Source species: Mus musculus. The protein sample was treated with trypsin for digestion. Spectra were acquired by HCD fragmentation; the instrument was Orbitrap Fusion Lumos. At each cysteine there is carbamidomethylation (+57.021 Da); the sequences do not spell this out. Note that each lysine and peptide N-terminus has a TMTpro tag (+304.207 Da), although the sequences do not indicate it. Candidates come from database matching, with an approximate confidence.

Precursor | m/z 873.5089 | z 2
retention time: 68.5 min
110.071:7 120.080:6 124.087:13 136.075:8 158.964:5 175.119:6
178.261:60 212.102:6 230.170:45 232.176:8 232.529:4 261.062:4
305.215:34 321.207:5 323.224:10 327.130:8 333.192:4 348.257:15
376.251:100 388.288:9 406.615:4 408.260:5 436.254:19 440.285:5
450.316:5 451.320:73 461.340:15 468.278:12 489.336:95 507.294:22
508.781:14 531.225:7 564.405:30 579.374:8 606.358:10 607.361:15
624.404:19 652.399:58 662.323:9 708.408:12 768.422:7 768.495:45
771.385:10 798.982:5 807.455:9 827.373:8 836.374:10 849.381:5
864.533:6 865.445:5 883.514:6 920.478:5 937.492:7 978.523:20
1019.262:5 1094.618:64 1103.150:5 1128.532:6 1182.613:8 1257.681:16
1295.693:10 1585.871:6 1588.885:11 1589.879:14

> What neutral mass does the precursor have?
From (m/z − 1.00728) × 2 we get 1745.003 Da.

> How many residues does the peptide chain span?
Residues: 10.

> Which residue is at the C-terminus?
Lysine, written K.

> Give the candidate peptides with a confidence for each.
  AIYPNDGFLK 99%

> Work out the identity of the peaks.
{"376.251": "b1", "489.336": "b2", "451.320": "y1", "1094.618": "y7", "652.399": "b3", "768.495": "y4", "305.215": "whole tag", "564.405": "y2", "978.523": "b6", "624.404": "a3", "1257.681": "y8", "461.340": "a2", "348.257": "a1", "1295.693": "b9", "1182.613": "b8", "136.075": "immonium Y", "327.130": "int. PND", "120.080": "immonium F", "212.102": "int. PN", "883.514": "y5"}

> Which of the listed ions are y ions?
y1, y2, y4, y5, y7 and y8.